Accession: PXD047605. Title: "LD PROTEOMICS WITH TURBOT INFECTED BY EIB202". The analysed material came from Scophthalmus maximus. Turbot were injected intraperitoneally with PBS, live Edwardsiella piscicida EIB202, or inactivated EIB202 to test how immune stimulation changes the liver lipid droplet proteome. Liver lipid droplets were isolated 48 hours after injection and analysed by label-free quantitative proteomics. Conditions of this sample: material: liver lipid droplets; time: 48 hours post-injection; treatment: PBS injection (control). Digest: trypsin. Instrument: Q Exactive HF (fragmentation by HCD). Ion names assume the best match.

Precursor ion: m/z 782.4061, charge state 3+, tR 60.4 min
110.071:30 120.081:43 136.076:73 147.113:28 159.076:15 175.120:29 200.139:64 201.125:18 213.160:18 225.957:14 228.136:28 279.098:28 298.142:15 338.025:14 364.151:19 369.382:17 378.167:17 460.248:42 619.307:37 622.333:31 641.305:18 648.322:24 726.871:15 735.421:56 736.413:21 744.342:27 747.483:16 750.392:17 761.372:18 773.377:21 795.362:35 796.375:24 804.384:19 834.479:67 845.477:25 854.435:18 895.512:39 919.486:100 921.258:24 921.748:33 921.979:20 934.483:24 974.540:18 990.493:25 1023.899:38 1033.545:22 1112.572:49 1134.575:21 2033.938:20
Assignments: 147.11 -> y1+ +K | 919.49 -> y8+ | 460.25 -> y8++ | 1033.55 -> y9+ +N | 1134.58 -> y10+ +T | 622.33 -> b6+ | 735.42 -> b7+ +I | 834.48 -> b8+ +V | 1112.57 -> b10+ +YD | 364.15 -> int. ESF | 378.17 -> int. VYD | 110.07 -> Imm-H | 120.08 -> Imm-F | 136.08 -> Imm-Y
Sequences that fit:
1. NTHGVIIVYDVTNPESFVNVK | probable
Modifications: none
Elemental formula: C106H165N27O33
Calculated mass: 2344.2063 Da
Precursor mass error: -4.2 ppm
Share of listed intensity explained: 42%
Bonds covered: 8 of 20
Precursor neutral mass: 2344.196 Da
Order not shown by the fragments: N1-I6, Y9-D10, P14-V20